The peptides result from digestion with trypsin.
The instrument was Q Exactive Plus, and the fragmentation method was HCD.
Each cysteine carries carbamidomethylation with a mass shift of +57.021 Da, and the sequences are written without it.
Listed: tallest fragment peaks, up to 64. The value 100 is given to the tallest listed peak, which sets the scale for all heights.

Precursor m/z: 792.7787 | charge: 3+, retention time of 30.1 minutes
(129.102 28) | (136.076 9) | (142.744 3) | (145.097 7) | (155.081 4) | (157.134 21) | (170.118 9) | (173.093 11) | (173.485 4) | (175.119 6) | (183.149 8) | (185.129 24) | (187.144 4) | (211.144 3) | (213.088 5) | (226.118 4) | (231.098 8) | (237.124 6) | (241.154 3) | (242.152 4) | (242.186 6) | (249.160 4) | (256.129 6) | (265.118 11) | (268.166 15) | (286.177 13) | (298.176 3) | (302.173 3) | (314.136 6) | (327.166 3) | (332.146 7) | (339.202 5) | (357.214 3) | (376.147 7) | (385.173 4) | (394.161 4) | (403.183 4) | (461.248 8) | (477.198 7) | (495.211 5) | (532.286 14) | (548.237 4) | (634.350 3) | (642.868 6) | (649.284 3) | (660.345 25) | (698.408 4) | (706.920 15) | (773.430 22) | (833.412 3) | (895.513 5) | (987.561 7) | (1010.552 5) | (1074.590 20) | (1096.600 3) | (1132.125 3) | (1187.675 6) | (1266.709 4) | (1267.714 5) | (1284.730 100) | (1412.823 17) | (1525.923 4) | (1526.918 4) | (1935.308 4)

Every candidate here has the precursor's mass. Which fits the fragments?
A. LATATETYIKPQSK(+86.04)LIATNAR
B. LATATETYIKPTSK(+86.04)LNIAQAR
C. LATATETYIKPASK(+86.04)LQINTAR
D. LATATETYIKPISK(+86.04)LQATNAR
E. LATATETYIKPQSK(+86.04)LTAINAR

D

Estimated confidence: very likely, 90%
Fragment annotation: Y immonium at 136.076, int. AT-CO at 145.097, int. AT-H2O at 155.081, a_2 at 157.134, int. AT at 173.093, y_1 at 175.119, int. PI-CO at 183.149, b_2 at 185.129, int. PI at 211.144, int. TE-H2O at 213.088, int. TE at 231.098, int. TY-CO at 237.124, int. LQ at 242.152, int. IK at 242.186, int. TY at 265.118, b_3-H2O at 268.166, b_3 at 286.177, int. PIS at 298.176, int. SK(+86.04) at 302.173, int. TET-H2O at 314.136, int. TET at 332.146, b_4-H2O at 339.202, b_4 at 357.214, int. ETY at 394.161, int. TATE at 403.183, y_4 at 461.248, int. TETY at 495.211, y_5 at 532.286, y_11-NH3++ at 634.350, y_11++ at 642.868, y_6 at 660.345, y_12-NH3++ at 698.408, y_12++ at 706.920, y_7 at 773.430, b_8-H2O at 833.412, y_15++ at 895.513, y_8 at 987.561, y_17++ at 1010.552, y_9 at 1074.590, y_19++ at 1096.600, y_20++ at 1132.125, y_10 at 1187.675, y_11-H2O at 1266.709, y_11-NH3 at 1267.714, y_11 at 1284.730, y_12 at 1412.823, y_13 at 1525.923, y_13 M+1 at 1526.918